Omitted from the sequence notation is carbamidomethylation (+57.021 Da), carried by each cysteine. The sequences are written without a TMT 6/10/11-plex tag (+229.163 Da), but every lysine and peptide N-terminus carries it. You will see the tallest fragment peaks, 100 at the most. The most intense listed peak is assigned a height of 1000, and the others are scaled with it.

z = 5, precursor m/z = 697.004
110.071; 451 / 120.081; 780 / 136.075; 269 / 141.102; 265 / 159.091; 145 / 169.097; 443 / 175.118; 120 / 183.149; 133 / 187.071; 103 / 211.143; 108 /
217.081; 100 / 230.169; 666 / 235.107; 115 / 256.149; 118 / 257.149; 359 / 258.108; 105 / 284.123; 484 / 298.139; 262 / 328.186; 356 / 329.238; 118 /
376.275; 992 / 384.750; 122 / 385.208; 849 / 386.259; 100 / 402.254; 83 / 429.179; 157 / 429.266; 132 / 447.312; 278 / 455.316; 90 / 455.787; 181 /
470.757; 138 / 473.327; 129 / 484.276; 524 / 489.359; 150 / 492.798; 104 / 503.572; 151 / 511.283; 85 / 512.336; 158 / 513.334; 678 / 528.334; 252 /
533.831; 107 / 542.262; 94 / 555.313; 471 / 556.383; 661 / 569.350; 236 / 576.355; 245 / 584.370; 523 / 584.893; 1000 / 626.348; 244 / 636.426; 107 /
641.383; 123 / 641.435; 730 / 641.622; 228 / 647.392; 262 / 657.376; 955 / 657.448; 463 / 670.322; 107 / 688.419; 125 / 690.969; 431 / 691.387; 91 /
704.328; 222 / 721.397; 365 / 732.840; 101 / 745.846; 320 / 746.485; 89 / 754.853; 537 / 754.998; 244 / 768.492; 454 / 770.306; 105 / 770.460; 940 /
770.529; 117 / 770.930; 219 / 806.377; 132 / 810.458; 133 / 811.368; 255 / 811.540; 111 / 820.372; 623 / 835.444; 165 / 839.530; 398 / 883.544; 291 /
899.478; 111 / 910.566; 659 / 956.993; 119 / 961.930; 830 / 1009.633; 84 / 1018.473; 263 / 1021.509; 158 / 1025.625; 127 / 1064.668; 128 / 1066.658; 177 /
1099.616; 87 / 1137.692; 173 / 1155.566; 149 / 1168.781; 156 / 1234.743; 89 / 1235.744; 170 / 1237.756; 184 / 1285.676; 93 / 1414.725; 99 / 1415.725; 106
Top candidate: AQVEIITDGEEPAEM[Oxidation]IQVLGPKPALK isolated at M+1 (favoured); AQVEIITDGEEP[Oxidation]AEMIQVLGPKPALK isolated at M+1 (outside chance)
Source protein: Macrophage-capping protein (Capg, P24452); Residues: 208-233; Neutral mass: 3479.984 Da (M+1 peak)
Peak identities, assuming the first:
230.169	cleaved tag
298.139	internal EPA
376.275	y1+
429.266	b2+
489.359	y2+
512.336	internal GPK
513.334	internal GPK M+1
528.334	b3+
556.383	y6++
584.893	y7++
641.435	y8++
657.376	b4+
657.448	y4+
690.969	y9++
746.485	y10-NH3++
754.998	y10++
770.460	b5+
811.540	y11++
883.544	b6+
1099.616	b8+
1168.781	y7+
1285.676	b10+
1414.725	b11+
1415.725	b11+ M+1

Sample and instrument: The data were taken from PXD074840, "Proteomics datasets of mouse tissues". The analysed material came from Mus musculus. Sample details: strain: C57BL/6N; sex: male and female mixed in TMT set. Proteolysis: trypsin. The peptide ions were fragmented by HCD; the mass spectrometer was Orbitrap Exploris 240.